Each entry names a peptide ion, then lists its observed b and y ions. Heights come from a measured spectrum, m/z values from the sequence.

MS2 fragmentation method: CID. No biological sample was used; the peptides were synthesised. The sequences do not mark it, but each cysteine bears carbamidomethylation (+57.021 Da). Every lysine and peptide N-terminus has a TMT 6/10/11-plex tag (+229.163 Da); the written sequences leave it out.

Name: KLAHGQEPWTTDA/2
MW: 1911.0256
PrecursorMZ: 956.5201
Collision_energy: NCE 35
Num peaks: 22
547.348 5 b6^2
587.428 21 b1
611.869 20 b7^2
660.395 9 b8^2
663.310 3 y12^2
690.309 11 y6
700.512 13 b2
753.435 25 b9^2
771.549 10 b3
803.959 13 b10^2
819.352 1 y7
854.483 21 b11^2
908.608 14 b4
911.996 100 b12^2
947.411 18 y8
965.630 2 b5
1004.432 1 y9
1093.688 8 b6
1141.491 4 y10
1212.528 9 y11
1222.731 37 b7
1325.612 12 y12

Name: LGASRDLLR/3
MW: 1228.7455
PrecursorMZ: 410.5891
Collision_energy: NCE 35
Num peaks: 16
175.119 29 y1
201.147 2 y3^2
288.203 14 y2
336.711 4 y5^2
343.254 12 b1
357.727 25 b5^2
380.227 2 y6^2
400.276 23 b2
415.746 35 y7^2
444.257 18 y8^2
471.313 69 b3
516.314 35 y4
528.324 100 b8^2
558.345 11 b4
672.415 3 y5
942.557 2 b7

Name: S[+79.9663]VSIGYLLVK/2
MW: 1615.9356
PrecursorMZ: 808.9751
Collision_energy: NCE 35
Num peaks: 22
376.276 93 y1
397.169 22 b1
432.791 2 y5^2
461.302 2 y6^2
475.344 38 y2
496.237 6 b2
561.360 2 y8^2
583.269 7 b3
588.428 48 y3
610.894 2 y9^2
696.353 22 b4
701.512 49 y4
753.375 44 b5
864.576 29 y5
916.438 19 b6
921.597 100 y6
1029.522 22 b7
1034.681 34 y7
1121.713 58 y8
1142.606 21 b8
1220.782 37 y9
1241.674 35 b9

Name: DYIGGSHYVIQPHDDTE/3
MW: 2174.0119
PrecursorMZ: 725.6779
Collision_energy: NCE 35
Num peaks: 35
249.108 1 y2
345.197 7 b1
479.162 3 y4
480.243 70 b7^2
508.260 3 b2
561.775 84 b8^2
608.778 3 y10^2
611.309 100 b9^2
616.221 13 y5
621.345 9 b3
667.851 63 b10^2
677.307 93 y11^2
678.366 10 b4
713.274 73 y6
731.880 44 b11^2
735.387 12 b5
749.334 1 y13^2
777.845 2 y14^2
780.406 3 b12^2
822.419 45 b6
834.387 2 y15^2
841.332 13 y7
848.936 16 b13^2
906.449 7 b14^2
915.918 8 y16^2
954.416 30 y8
959.478 12 b7
963.963 13 b15^2
1014.487 2 b16^2
1053.485 29 y9
1122.542 1 b8
1216.548 17 y10
1221.610 1 b9
1334.694 1 b10
1462.753 2 b11

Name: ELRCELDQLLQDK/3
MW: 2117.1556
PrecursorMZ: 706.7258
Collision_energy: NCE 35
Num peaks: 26
246.155 1 y2^2
314.703 2 b3^2
359.213 4 b1
376.276 32 y1
423.268 1 y5^2
459.239 5 b5^2
472.297 3 b2
491.303 9 y2
515.781 8 b6^2
573.295 100 b7^2
601.353 3 y8^2
619.361 18 y3
628.398 12 b3
637.324 24 b8^2
693.866 17 b9^2
732.445 16 y4
750.408 19 b10^2
814.437 11 b11^2
823.940 3 y11^2
845.529 6 y5
871.951 31 b12^2
880.482 6 y12^2
973.588 21 y6
1030.555 1 b6
1145.582 4 b7
1386.725 3 b9